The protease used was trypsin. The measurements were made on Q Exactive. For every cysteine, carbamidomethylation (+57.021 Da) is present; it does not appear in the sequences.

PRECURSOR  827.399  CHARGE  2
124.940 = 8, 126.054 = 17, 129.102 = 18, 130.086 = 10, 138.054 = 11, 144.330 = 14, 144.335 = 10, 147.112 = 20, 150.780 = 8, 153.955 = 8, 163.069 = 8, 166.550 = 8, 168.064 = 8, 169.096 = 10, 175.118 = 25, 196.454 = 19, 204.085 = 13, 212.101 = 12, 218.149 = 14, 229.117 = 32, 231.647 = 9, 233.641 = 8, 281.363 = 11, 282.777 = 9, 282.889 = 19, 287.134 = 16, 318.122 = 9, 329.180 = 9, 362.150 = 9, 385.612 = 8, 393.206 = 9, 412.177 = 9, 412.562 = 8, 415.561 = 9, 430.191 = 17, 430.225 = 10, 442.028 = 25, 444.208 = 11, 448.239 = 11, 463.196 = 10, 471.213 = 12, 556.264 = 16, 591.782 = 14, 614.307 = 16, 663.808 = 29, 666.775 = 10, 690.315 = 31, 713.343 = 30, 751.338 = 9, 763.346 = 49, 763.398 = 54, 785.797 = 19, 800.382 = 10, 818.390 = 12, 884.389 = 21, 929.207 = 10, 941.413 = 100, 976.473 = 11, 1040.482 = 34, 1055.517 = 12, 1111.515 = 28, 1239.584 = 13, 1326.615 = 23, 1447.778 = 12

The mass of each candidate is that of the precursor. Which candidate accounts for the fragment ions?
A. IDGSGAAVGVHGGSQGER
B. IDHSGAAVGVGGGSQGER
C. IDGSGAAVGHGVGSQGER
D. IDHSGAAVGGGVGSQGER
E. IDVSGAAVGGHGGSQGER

Option E, IDVSGAAVGGHGGSQGER.

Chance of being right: 99%
Peaks accounted for:
y1+ 175.12
y7+ 690.32
y9+ 884.39
y10+ 941.41
y10++ 471.21
y11+ 1040.48
y12+ 1111.52
y12++ 556.26
y13++ 591.78
y14+ 1239.58
y15+ 1326.62
y15++ 663.81
y16++ 713.34
b2+ 229.12
b7+ 614.31
y2-NH3+ 287.13
prec-H2O++ 818.39